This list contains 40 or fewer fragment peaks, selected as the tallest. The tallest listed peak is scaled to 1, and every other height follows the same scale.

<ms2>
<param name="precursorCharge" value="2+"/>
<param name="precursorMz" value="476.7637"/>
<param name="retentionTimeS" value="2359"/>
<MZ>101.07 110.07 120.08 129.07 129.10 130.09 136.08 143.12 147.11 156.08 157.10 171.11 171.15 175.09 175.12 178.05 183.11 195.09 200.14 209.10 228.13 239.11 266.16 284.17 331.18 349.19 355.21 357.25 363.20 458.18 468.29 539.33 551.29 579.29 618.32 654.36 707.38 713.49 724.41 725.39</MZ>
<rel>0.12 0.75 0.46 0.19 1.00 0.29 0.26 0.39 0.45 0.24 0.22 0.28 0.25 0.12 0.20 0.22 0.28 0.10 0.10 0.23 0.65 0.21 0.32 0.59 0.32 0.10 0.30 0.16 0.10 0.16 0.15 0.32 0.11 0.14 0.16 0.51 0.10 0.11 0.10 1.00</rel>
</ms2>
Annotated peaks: 175.12 [y1 +R]; 468.29 [y4 +VPP]; 539.33 [y5 +A]; 654.36 [y6 +D]; 725.39 [y7 +A]; 363.20 [y7++]; 171.11 [b2 +LG]; 228.13 [b3 +G]; 707.38 [y7-H2O]; 143.12 [a2]; 200.14 [a3]
Interpretation: LGGADAVPPR (99%)
Bond coverage: 6 of 9
Protein match: Ribosomal protein S6 kinase (RPS6KA2, A0A287BA67)
Residues: 343-352
Neutral mass: 951.513 Da

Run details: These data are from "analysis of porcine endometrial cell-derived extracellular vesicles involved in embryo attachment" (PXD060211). Sampled organism(s): Sus scrofa domesticus. Experimental condition: strain: primary endometrial cells; material: extracellular vesicles from cell culture medium; medium: DMEM without fetal bovine serum. The protease here was trypsin. Data were collected on Q Exactive.